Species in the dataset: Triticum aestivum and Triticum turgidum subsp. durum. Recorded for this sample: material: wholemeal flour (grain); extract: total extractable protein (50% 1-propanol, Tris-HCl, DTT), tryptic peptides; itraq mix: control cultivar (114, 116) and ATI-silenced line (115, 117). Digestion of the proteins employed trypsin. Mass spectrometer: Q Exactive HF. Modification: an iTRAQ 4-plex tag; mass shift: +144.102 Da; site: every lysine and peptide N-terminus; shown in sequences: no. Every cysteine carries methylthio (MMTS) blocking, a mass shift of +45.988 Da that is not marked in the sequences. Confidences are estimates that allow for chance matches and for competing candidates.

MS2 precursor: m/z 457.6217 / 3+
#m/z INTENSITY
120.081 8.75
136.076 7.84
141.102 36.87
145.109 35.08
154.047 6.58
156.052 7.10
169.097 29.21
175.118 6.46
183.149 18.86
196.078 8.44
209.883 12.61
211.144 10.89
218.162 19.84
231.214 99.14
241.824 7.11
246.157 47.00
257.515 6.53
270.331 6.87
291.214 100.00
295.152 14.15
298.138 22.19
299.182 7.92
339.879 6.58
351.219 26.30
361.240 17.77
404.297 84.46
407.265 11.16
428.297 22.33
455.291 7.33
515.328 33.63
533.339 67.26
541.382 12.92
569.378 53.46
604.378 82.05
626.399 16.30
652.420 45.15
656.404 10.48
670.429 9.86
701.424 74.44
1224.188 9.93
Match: TPILTPAELK (99%)
Modified residues: only the fixed ones | Mass error: +0.6 ppm | Share of listed intensity explained: 75% | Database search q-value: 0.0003 | Observed mass: 1369.843 Da
Identified fragments: 141.102 (PA-CO internal), 145.109 (cleaved tag), 169.097 (PA internal), 183.149 (PI-CO internal), 211.144 (PI internal), 218.162 (a1), 246.157 (b1), 291.214 (y1), 298.138 (PAE internal), 351.219 (y5 2+), 404.297 (y2), 428.297 (a3), 515.328 (y3-H2O), 533.339 (y3), 541.382 (a4), 569.378 (b4), 604.378 (y4), 652.420 (b5-H2O), 670.429 (b5), 701.424 (y5)